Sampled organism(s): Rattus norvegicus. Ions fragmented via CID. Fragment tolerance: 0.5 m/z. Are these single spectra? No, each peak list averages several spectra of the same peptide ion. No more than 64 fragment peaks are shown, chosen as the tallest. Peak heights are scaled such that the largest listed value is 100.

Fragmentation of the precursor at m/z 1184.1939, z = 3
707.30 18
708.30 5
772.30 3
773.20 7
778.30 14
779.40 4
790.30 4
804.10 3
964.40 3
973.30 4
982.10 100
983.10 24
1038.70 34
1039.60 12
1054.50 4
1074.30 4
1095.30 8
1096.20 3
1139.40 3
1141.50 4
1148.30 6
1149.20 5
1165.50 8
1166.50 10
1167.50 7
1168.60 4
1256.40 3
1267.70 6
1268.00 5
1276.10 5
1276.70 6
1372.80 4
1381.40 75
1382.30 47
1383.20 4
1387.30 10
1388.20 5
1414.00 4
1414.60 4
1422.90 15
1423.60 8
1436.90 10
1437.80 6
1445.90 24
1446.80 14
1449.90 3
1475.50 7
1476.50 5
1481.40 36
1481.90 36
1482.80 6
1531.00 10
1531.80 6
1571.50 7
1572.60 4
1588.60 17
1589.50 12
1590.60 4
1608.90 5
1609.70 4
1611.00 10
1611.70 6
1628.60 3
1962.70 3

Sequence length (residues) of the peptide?
31 residues long.

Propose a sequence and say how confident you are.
{"NSEC(+57.02)VAEPIQAYIIPSGDAHQSEYIAPC(+57.02)DC(+57.02)R": "confident"}

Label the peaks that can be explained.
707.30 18 y5+
708.30 5 y5+ iso1
772.30 3 b7-H2O+
773.20 7 b7-NH3+
778.30 14 y6+
779.40 4 y6+ iso1
790.30 4 b7+
804.10 3 ?
964.40 3 ?
973.30 4 ?
982.10 100 y17++
983.10 24 ?
1038.70 34 y18++
1039.60 12 ?
1054.50 4 y8+
1074.30 4 ?
1095.30 8 y19++
1096.20 3 ?
1139.40 3 ?
1141.50 4 ?
1148.30 6 ?
1149.20 5 ?
1165.50 8 y9-H2O+
1166.50 10 y9-NH3+
1167.50 7 y9-NH3+ iso1
1168.60 4 ?
1256.40 3 ?
1267.70 6 ?
1268.00 5 ?
1276.10 5 y22++
1276.70 6 ?
1372.80 4 ?
1381.40 75 y24++
1382.30 47 ?
1383.20 4 ?
1387.30 10 b25++
1388.20 5 ?
1414.00 4 ?
1414.60 4 ?
1422.90 15 b26++
1423.60 8 ?
1436.90 10 y25-H2O++
1437.80 6 ?
1445.90 24 y25++
1446.80 14 ?
1449.90 3 ?
1475.50 7 b13+
1476.50 5 b13+ iso1
1481.40 36 y26++
1481.90 36 ?
1482.80 6 ?
1531.00 10 y27++
1531.80 6 ?
1571.50 7 ?
1572.60 4 ?
1588.60 17 b14+ or y13-H2O+
1589.50 12 ?
1590.60 4 ?
1608.90 5 b29++
1609.70 4 ?
1611.00 10 y28++
1611.70 6 ?
1628.60 3 ?
1962.70 3 y17+

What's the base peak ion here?
That peak, m/z 982.10, is y17++: the last 17 residues (PSGDAHQSEYIAPCDCR), charge 2+.

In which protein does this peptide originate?
Xaa-Pro aminopeptidase 1 (Xpnpep1, O54975), residues 19 to 49.

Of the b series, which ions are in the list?
b7, b13, b25, b26 and b29.